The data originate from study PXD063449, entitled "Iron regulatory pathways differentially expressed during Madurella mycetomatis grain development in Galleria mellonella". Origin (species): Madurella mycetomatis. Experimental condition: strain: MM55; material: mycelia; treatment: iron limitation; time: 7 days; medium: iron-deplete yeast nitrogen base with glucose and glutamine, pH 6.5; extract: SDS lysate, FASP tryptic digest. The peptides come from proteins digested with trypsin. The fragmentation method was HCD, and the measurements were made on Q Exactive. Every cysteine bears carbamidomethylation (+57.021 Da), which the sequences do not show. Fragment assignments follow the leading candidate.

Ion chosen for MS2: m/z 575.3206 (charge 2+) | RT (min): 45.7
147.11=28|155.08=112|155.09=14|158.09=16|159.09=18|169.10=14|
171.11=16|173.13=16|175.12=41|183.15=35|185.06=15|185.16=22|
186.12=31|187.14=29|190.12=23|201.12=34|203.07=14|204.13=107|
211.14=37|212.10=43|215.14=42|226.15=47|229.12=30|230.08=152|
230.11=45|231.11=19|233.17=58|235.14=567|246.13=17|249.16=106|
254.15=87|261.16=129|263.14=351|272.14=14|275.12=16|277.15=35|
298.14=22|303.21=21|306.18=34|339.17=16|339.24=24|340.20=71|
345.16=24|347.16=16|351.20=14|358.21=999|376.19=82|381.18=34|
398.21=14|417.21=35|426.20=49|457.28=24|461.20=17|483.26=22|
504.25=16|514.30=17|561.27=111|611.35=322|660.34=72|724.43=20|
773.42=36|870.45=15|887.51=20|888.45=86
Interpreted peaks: 147.11 (y1 +K), 204.13 (y2 +G), 261.16 (y3 +G), 358.21 (y4 +P), 457.28 (y5 +V), 514.30 (y6 +G), 611.35 (y7 +P), 306.18 (y7++), 724.43 (y8 +L), 887.51 (y9 +Y), 263.14 (b2 +YV), 426.20 (b3 +Y), 186.12 (y2-H2O), 340.20 (y4-H2O), 235.14 (a2), 398.21 (a3), 155.08 (int. PG), 183.15 (int. LP-CO), 211.14 (int. LP), 212.10 (int. PGG), 249.16 (int. YL-CO), 254.15 (int. PGV), 277.15 (int. YL), 351.20 (int. PGVP)
Ranked matches:
- YVYLPGVPGGK: 99%
Mods: none
Formula: C56H84N12O14
Theoretical neutral mass: 1148.6230 Da
Mass error: +3.2 ppm
Explained intensity: 70%
From protein: Malate dehydrogenase (MMYC01_208762, A0A175VPT8)
Residues: 256-266
Observed mass: 1148.627 Da